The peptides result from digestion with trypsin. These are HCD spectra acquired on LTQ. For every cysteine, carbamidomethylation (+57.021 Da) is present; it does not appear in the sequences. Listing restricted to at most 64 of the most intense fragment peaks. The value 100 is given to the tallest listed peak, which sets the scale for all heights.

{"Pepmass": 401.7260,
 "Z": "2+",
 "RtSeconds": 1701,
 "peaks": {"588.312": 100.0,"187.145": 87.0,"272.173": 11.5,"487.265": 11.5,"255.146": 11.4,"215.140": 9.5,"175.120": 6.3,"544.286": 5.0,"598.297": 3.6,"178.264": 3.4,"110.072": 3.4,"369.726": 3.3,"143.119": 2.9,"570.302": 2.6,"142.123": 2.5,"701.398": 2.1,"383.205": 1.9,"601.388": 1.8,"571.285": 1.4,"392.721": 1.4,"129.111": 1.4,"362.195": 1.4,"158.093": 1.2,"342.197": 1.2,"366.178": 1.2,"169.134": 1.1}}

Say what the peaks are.
- 175.120: y(1)
- 272.173: y(2)
- 487.265: y(4)
- 588.312: y(5)
- 701.398: y(6)
- 215.140: b(2)
- 158.093: y(1)-NH3
- 255.146: y(2)-NH3
- 383.205: y(3)-NH3
- 570.302: y(5)-H2O
- 571.285: y(5)-NH3
- 342.197: y(6)-H2O++
- 187.145: a(2)
- 392.721: precursor-H2O++

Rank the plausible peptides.
TITSQPR
Match confidence: 0.98
Not ruled out: n/a

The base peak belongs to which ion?
The identity of the m/z 588.312 peak is y(5): the last 5 residues (TSQPR), charge 1+.

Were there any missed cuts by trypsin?
Count: 0.

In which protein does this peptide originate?
Probable oxidoreductase protein (RHE_CH02455, Q2K7F4), residues 208 to 214.